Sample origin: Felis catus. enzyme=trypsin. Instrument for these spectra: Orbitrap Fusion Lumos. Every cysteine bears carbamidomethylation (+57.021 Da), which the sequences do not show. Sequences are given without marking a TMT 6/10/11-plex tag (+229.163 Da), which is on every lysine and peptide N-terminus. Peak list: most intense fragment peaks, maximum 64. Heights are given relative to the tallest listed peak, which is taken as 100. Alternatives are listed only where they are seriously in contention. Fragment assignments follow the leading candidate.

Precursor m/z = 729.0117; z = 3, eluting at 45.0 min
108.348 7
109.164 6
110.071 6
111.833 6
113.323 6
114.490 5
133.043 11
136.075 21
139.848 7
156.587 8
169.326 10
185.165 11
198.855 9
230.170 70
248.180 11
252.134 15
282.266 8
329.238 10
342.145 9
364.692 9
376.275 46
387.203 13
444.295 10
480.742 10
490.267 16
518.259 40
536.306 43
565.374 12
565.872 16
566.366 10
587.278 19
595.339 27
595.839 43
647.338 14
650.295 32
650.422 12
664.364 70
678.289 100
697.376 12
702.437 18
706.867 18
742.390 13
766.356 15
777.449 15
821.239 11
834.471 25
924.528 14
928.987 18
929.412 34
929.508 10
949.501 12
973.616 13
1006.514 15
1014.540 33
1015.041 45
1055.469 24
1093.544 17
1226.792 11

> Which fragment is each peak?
[(678.29, "b4"), (230.17, "cleaved tag"), (664.36, "y3"), (376.28, "y1"), (536.31, "y2"), (518.26, "b3"), (929.41, "b7"), (650.30, "a4"), (834.47, "y5"), (136.08, "imm. Y"), (1093.54, "y8"), (490.27, "a3"), (777.45, "y4"), (252.13, "internal-PPG"), (1006.51, "y7"), (647.34, "y3-NH3"), (949.50, "y6"), (133.04, "imm. C(cam)")]

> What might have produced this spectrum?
{"CGACPPGYSGN[Deamidated]GIQCK": "99%"}

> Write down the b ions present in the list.
b3, b4 and b7.

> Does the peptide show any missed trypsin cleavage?
Missed cleavages: none.

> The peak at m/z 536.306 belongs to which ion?
You are looking at y2 at m/z 536.306, which corresponds to the last 2 residues (CK), charge 1+.

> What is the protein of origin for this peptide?
Thrombospondin 1 (THBS1, A0ABI7YQD1), residues 572 to 587.